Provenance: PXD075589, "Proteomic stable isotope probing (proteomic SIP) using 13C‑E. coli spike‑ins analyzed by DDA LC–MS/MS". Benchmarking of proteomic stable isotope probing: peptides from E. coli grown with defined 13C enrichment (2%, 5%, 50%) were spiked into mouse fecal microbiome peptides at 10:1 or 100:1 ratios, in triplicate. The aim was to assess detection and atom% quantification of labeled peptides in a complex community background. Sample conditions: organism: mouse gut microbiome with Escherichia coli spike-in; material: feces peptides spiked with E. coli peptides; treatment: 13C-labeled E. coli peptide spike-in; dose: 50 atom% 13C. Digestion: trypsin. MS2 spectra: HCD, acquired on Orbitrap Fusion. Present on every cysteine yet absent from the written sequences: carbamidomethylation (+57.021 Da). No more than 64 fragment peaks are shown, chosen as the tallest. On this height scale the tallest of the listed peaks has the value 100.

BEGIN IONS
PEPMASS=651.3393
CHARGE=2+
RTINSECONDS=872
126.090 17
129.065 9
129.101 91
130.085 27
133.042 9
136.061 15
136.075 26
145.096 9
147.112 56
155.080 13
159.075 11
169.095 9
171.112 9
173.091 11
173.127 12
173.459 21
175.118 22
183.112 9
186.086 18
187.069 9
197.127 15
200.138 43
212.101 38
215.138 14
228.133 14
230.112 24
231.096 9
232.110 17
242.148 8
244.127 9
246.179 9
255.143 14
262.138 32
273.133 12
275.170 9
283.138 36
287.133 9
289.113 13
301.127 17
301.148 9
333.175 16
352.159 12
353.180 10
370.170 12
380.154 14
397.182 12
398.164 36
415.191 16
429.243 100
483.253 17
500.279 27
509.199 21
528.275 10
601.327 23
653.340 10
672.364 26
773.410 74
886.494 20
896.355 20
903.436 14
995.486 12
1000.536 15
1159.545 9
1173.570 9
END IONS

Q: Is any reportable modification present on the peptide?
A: No modification to report.

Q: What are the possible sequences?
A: KAQADIDNLADK, 0.99

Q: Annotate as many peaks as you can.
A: 147.112 = y1, 262.138 = y2, 333.175 = y3, 903.436 = y8, 1173.570 = y11, 200.138 = b2, 129.101 = y1-18, 130.085 = y1-17, 244.127 = y2-18, 183.112 = b2-17

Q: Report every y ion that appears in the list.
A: y1, y2, y3, y8 and y11.

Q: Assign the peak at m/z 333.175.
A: The peak at m/z 333.175 belongs to y3, i.e. the last 3 residues (ADK), charge 1+.

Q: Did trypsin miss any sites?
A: The peptide has 1, after K1.

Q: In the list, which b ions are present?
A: b2.